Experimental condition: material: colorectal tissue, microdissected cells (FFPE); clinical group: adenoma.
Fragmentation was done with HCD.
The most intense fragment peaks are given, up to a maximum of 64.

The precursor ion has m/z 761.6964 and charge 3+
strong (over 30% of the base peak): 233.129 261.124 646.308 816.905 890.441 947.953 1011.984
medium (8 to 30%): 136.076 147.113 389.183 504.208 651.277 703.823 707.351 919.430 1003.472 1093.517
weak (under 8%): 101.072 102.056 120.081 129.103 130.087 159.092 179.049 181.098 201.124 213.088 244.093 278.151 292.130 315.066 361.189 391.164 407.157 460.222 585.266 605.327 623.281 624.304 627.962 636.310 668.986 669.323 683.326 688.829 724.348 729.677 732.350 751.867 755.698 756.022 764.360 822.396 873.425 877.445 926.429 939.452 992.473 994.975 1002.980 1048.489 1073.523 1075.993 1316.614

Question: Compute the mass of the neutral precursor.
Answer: The m/z less the proton mass (1.00728), all multiplied by 3, is 2282.067 Da.

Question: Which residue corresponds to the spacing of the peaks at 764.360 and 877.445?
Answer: The difference is 113.085, which corresponds to leucine or isoleucine (L/I), residue mass 113.084.

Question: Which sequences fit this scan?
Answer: PYQDFIIDSREPDATTRVC[Carbamidomethyl]
Posterior probability: 0.99

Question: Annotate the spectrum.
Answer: 101.072 [Q immonium], 102.056 [E immonium], 120.081 [F immonium], 136.076 [Y immonium], 179.049 [y_1], 213.088 [internal PD], 233.129 [a_2], 244.093 [internal QD], 261.124 [b_2], 292.130 [internal YQ], 361.189 [a_3], 389.183 [b_3], 391.164 [internal QDF], 407.157 [internal YQD], 460.222 [y_8^2], 504.208 [b_4], 623.281 [a_5], 636.310 [y_5], 646.308 [y_11^2], 651.277 [b_5], 703.823 [y_12^2], 707.351 [y_6], 755.698 [precursor-H2O^3], 756.022 [precursor-NH3^3], 764.360 [b_6], 816.905 [y_14^2], 877.445 [b_7], 890.441 [y_15^2], 919.430 [y_8], 939.452 [y_16-NH3^2], 947.953 [y_16^2], 992.473 [b_8], 994.975 [b_17-NH3^2], 1002.980 [y_17-H2O^2], 1011.984 [y_17^2], 1093.517 [y_18^2]

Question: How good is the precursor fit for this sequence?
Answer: The error is +1.6 ppm, given a calculated m/z of 761.6952.

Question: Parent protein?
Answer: CCA tRNA nucleotidyltransferase 1, mitochondrial (TRNT1, Q96Q11), residues 345 to 363.

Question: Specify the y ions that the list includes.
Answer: y1, y5, y6, y8, y11, y12, y14, y15, y16, y17 and y18.